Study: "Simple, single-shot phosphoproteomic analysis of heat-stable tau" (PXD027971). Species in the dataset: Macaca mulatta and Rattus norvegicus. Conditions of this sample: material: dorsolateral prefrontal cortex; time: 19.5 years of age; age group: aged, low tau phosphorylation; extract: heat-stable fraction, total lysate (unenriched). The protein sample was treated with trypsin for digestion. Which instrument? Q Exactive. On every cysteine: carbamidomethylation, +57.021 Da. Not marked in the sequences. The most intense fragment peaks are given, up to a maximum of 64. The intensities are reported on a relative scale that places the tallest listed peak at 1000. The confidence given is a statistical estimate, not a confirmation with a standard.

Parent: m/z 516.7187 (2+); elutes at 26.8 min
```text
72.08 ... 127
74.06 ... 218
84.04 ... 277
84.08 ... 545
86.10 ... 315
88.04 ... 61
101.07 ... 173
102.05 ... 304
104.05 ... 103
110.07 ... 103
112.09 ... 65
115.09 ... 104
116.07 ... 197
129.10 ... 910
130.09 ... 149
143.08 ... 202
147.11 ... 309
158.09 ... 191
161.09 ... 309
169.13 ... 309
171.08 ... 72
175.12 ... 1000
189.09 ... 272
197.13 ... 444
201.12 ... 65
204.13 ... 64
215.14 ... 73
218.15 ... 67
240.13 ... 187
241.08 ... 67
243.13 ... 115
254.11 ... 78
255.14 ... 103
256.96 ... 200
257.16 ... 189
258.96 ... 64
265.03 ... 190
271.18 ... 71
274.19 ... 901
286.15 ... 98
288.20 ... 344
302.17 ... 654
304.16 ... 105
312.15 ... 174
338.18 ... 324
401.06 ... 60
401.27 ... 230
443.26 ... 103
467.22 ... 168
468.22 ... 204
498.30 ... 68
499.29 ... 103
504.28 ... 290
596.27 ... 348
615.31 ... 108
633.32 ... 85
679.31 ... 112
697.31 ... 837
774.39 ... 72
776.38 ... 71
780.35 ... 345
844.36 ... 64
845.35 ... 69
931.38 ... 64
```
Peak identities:
74.06 a1
84.04 E-H2O immonium
102.05 E immonium
104.05 M immonium
112.09 R-NH3 immonium
158.09 y1-NH3
161.09 a2
171.08 b2-H2O
175.12 y1
189.09 b2
338.18 y2
467.22 y3
596.27 y4
679.31 y5-H2O
697.31 y5
780.35 y6-CH4SO
844.36 y6
931.38 y7
Top hit: TSM[Oxidation]TEEYR
Match probability: 0.99
Lower-ranked matches: -
Modifications: oxidation on M3
Precursor mass error: -0.1 ppm
Explained intensity: 35%
Backbone bonds with an ion: 7 of 7
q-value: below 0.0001
Precursor neutral mass: 1031.423 Da